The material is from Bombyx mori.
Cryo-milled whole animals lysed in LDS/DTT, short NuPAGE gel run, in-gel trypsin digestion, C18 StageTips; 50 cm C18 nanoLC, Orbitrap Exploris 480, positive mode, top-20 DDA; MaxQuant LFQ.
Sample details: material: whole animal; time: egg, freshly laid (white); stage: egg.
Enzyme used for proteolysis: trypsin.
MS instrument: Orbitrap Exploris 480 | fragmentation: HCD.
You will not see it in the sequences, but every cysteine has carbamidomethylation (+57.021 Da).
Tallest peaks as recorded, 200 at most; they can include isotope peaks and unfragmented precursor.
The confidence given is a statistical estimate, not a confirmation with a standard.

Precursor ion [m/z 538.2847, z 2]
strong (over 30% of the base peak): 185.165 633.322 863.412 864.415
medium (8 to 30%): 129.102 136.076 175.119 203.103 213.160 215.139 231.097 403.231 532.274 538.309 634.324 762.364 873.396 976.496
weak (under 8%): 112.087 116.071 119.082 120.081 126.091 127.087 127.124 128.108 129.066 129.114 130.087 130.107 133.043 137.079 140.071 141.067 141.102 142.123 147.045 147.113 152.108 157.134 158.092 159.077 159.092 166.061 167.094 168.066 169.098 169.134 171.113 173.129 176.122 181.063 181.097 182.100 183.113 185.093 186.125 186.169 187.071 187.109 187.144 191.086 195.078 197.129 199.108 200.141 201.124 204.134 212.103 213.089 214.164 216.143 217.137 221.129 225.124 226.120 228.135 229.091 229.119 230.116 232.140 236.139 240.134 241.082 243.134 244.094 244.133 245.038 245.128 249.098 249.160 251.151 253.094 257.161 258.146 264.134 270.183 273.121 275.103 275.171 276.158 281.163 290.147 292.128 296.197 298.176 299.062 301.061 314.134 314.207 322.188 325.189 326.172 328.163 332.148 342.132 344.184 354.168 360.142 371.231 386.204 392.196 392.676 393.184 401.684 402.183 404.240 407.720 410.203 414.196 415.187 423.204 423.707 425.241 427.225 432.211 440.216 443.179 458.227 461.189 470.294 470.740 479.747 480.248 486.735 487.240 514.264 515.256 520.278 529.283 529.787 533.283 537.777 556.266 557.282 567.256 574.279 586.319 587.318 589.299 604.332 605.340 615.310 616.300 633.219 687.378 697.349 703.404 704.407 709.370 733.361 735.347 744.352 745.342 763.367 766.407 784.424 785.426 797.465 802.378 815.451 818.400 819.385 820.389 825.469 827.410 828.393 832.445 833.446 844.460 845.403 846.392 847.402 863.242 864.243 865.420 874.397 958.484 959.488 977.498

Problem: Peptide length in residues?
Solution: Its length is 9 residues.

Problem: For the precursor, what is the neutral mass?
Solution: From (m/z − 1.00728) × 2 we get 1074.555 Da.

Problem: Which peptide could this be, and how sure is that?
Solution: VLTETEIDR, probability 0.99

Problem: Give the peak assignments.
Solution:
112.087 imm R-NH3
129.114 imm R
158.092 y1-NH3
175.119 y1
176.122 y1 isotope
185.165 a2
186.169 a2 isotope
187.144 LT-CO internal
197.129 LT-H2O internal
201.124 ID-CO internal
203.103 TE-CO internal
213.089 TE-H2O internal
213.160 b2
214.164 b2 isotope
215.139 LT internal
216.143 LT internal isotope
225.124 EI-H2O internal
229.119 ID internal
231.097 TE internal
243.134 EI internal
273.121 y2-NH3
290.147 y2
296.197 b3-H2O
314.134 TET-H2O internal
314.207 b3
326.172 LTE-H2O internal
332.148 TET internal
342.132 ETE-H2O internal
344.184 LTE internal
360.142 ETE internal
386.204 y3-NH3
403.231 y3
423.204 y7-H2O 2+
423.707 y7-H2O 2+ isotope
425.241 b4-H2O
432.211 y7 2+
461.189 TETE internal
479.747 y8-H2O 2+
480.248 y8-H2O 2+ isotope
514.264 y4-H2O
529.283 precursor-H2O 2+
529.787 precursor-H2O 2+ isotope
532.274 y4
615.310 y5-H2O
616.300 y5-NH3
633.322 y5
634.324 y5 isotope
744.352 y6-H2O
745.342 y6-NH3
762.364 y6
763.367 y6 isotope
845.403 y7-H2O
846.392 y7-NH3
847.402 y7-NH3 isotope
863.412 y7
864.415 y7 isotope
865.420 y7 2nd isotope
958.484 y8-H2O
959.488 y8-H2O isotope
976.496 y8
977.498 y8 isotope

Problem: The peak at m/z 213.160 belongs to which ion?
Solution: The signal at m/z 213.160 corresponds to b2, namely the first 2 residues (VL), charge 1+.

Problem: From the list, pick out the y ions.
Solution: y1, y2, y3, y4, y5, y6, y7 and y8.

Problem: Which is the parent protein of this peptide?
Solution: Proteasome subunit alpha type (732998, Q1HPR1), residues 229 to 237.

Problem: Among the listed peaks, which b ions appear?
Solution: b2 and b3.